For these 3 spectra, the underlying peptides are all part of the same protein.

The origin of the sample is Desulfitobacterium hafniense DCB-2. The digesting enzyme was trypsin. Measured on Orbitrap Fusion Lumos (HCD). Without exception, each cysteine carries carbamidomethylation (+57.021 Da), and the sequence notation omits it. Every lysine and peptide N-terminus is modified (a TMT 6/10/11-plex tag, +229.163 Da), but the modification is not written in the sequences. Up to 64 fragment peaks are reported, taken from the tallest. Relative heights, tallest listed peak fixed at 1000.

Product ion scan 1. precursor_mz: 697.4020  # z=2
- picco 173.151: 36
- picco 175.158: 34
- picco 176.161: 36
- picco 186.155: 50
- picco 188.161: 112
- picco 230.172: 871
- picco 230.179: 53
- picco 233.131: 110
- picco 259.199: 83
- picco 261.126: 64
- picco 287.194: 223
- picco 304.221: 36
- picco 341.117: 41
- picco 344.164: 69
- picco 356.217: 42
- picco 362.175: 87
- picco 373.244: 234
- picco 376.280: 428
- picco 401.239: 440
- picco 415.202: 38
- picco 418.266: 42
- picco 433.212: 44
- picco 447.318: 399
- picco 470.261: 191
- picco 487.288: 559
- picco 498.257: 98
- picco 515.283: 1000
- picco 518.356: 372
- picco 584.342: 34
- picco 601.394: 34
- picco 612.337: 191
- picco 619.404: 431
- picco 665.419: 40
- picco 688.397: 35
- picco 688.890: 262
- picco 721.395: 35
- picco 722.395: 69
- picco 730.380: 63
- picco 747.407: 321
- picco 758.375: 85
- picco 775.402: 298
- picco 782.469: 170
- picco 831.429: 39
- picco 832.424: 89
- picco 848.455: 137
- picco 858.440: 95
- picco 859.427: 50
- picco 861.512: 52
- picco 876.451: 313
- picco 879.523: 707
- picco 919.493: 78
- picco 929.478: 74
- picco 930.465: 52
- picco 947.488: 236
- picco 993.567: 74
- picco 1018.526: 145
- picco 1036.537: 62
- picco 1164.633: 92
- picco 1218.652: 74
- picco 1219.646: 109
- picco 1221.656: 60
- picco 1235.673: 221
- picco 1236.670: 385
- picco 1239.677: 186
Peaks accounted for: 515.283 (b3), 230.172 (whole tag), 879.523 (y6), 487.288 (a3), 401.239 (b2), 619.404 (y4), 376.280 (y1), 447.318 (y2), 518.356 (y3), 747.407 (a5), 876.451 (b6), 775.402 (b5), 688.890 (precursor-NH3++), 947.488 (b7), 373.244 (a2), 287.194 (b1), 612.337 (b4), 782.469 (y5), 1018.526 (b8), 848.455 (a6), 233.131 (internal-PY-CO), 498.257 (b3-NH3), 858.440 (b6-H2O), 362.175 (internal-PYT), 758.375 (b5-NH3), 259.199 (a1), 919.493 (a7), 993.567 (y7), 929.478 (b7-H2O), 344.164 (internal-PYT-H2O), 261.126 (internal-PY), 930.465 (b7-NH3), 861.512 (y6-H2O), 859.427 (b6-NH3), 433.212 (internal-PYTA), 688.397 (precursor-H2O++), 601.394 (y4-H2O), 584.342 (a4)
Interpretation: GNNPYTAAK [very strong, 99%]

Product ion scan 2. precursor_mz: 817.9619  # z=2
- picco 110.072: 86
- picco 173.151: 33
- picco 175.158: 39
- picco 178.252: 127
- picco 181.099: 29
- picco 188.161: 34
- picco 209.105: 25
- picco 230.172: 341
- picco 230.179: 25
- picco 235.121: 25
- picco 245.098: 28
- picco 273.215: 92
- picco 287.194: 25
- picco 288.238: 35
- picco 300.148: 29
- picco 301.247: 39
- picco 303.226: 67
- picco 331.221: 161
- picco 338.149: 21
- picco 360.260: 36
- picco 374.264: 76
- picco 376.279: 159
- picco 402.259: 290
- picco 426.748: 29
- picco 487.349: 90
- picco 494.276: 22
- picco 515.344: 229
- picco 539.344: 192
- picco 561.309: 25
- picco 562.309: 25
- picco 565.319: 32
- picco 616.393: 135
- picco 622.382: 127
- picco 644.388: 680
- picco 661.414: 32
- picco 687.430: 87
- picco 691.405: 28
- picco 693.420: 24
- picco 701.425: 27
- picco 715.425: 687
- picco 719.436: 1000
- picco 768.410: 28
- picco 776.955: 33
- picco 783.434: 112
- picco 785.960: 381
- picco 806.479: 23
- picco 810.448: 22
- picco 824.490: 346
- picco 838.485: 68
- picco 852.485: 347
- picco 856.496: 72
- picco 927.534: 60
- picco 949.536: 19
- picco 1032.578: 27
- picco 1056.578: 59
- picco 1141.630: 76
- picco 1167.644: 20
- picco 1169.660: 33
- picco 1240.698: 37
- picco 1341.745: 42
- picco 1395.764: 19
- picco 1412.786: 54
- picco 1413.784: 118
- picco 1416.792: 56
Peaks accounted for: 719.436 (y4-CH4SO), 715.425 (b5), 644.388 (b4), 785.960 (precursor-CH4SO++), 852.485 (b6), 824.490 (a6), 230.172 (whole tag), 402.259 (b2), 515.344 (b3), 539.344 (y2), 331.221 (b1), 376.279 (y1), 616.393 (a4), 622.382 (y3-CH4SO), 783.434 (y4), 487.349 (a3), 687.430 (a5), 110.072 (imm H), 374.264 (a2), 856.496 (y5-CH4SO), 303.226 (a1), 927.534 (y6-CH4SO), 1056.578 (y7-CH4SO), 1240.698 (y9-CH4SO), 1169.660 (y8-CH4SO), 426.748 (b6++), 245.098 (internal-PM[+15.9949]), 1032.578 (b8-CH4SO), 235.121 (internal-HP), 209.105 (internal-AH), 338.149 (internal-EAH), 949.536 (b7)
Interpretation: TALEAHPM[+15.9949]YK [very strong, 99%]

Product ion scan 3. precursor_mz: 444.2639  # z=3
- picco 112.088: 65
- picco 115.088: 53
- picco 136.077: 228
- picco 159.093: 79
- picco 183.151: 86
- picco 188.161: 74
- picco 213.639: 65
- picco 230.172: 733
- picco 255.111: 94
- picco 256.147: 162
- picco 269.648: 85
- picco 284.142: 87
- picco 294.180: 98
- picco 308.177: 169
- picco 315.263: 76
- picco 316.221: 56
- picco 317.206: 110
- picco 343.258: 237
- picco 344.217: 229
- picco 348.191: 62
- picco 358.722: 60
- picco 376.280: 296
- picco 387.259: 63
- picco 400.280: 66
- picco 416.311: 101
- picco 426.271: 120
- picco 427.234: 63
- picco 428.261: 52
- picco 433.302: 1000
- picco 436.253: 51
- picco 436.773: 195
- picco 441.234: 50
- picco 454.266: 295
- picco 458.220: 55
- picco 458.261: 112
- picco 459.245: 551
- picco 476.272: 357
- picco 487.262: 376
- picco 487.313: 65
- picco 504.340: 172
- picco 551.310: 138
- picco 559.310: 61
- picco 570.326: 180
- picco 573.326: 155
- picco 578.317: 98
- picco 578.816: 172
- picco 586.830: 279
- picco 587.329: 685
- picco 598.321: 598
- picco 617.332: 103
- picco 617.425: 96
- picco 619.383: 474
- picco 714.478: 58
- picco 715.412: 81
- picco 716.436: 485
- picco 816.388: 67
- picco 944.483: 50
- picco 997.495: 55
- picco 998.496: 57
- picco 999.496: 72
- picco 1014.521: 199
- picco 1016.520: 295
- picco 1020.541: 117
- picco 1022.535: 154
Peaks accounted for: 433.302 (y2), 230.172 (whole tag), 598.321 (b3-NH3), 459.245 (b2), 716.436 (y4), 619.383 (y3), 376.280 (y1), 344.217 (b1), 436.773 (y5++), 308.177 (b3++), 159.093 (imm W), 112.088 (imm R-NH3), 348.191 (b4-NH3++), 358.722 (y4++), 316.221 (a1), 428.261 (y5-NH3++), 441.234 (b2-H2O)
Interpretation: NDRPWGK [very strong, 99%]

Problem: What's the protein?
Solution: Cephalosporin hydroxylase (Dhaf_4184, B8FTV0).

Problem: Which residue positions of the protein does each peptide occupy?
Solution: TALEAHPMYK (120-129), NDRPWGK (202-208), GNNPYTAAK (209-217).

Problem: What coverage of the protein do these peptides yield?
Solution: Covered: 26 of 250 residues = 10%.